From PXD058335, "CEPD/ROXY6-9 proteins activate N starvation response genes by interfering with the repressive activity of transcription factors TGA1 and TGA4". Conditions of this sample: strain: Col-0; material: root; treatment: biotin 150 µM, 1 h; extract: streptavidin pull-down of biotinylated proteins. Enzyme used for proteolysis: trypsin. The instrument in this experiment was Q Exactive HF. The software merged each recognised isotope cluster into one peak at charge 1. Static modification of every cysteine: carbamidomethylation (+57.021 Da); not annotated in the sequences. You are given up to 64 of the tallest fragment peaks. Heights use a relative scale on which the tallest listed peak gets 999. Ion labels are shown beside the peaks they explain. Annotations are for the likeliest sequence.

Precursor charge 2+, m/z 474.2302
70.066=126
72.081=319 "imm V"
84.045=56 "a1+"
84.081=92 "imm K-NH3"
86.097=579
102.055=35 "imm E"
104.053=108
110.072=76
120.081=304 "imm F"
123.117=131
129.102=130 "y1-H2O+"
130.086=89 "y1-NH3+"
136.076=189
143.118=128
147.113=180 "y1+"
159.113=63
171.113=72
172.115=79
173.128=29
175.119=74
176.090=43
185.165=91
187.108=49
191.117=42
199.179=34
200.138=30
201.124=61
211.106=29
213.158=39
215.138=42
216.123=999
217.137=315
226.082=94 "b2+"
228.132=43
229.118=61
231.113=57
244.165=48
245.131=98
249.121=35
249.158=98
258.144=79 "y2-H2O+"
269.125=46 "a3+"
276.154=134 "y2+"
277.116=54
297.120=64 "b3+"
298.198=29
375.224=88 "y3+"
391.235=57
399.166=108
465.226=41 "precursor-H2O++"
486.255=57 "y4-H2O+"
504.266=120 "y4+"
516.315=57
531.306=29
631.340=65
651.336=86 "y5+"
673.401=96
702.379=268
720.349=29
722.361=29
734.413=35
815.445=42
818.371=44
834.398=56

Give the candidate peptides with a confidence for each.
- [-17.0265]-QNAFEVEK [99%]

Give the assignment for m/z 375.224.
The ion at m/z 375.224 is y3+, corresponding to the last 3 residues (VEK), charge 1+.

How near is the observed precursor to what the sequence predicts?
The calculated value is m/z 474.2271, and the resulting error is +6.6 ppm.

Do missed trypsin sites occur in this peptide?
None were missed.

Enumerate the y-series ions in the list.
y1, y2, y3, y4 and y5.